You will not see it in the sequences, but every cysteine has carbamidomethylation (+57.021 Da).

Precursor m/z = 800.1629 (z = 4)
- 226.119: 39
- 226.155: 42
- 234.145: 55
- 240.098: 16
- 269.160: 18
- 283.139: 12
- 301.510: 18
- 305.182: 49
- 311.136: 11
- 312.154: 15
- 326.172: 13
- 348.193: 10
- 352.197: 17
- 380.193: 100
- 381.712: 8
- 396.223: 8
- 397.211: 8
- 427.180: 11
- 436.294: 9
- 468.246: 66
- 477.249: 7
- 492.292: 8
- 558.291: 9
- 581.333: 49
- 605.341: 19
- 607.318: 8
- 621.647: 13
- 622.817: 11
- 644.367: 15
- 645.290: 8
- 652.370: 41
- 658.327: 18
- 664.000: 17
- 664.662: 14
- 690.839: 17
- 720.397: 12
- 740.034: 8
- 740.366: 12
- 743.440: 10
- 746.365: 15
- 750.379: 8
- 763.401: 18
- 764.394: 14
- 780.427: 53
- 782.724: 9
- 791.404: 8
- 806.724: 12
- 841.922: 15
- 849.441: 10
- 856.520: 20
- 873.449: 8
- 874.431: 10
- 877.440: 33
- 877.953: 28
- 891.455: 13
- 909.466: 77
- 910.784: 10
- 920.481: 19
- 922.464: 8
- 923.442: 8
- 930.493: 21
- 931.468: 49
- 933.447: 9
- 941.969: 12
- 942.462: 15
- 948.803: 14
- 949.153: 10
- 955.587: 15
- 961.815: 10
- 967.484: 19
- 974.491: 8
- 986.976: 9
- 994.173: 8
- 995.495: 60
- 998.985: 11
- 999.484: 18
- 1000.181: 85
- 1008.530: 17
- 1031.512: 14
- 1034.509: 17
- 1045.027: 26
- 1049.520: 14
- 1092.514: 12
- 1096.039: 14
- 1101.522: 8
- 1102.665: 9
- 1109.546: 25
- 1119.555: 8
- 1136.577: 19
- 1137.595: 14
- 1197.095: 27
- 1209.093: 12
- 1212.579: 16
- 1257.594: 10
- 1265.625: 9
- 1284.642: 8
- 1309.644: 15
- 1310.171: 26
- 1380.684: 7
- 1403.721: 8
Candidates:
  SLPGPQPKPLDANEAGRFADQVEQALYASK (confidence 99%)
Cleavages seen: 17 of 29 | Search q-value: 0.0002 | Order not fixed by the main ion series: S1-P3, G4-Q6, P7-K8, P9-D11, G16-D20, S29-K30
Fragment matches: 234.145 -> y2, 283.139 -> int. GPQ, 305.182 -> y3, 326.172 -> int. PLD, 348.193 -> int. ALY, 380.193 -> int. PGPQ, 381.712 -> y7-H2O++, 397.211 -> int. PLDA, 436.294 -> int. PKPL, 468.246 -> y4, 581.333 -> y5, 605.341 -> int. PGPQPK, 652.370 -> y6, 763.401 -> y7-NH3, 780.427 -> y7, 806.724 -> b23+++, 841.922 -> y15++, 849.441 -> b24+++, 873.449 -> y24+++, 877.440 -> y16++, 891.455 -> y8-H2O, 909.466 -> y8, 910.784 -> b26+++, 933.447 -> y17-NH3++, 941.969 -> y17++, 967.484 -> y27+++, 998.985 -> y18++, 999.484 -> y18++ M+1, 1008.530 -> y9, 1031.512 -> b20++, 1034.509 -> y19++, 1119.555 -> y10-NH3, 1136.577 -> y10, 1197.095 -> y22++, 1309.644 -> y24++

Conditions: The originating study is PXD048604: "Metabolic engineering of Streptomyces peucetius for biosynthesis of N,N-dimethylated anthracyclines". Sample origin: Streptomyces peucetius subsp. caesius. Protease used: trypsin. Note that the data were acquired on Q Exactive HF with HCD fragmentation.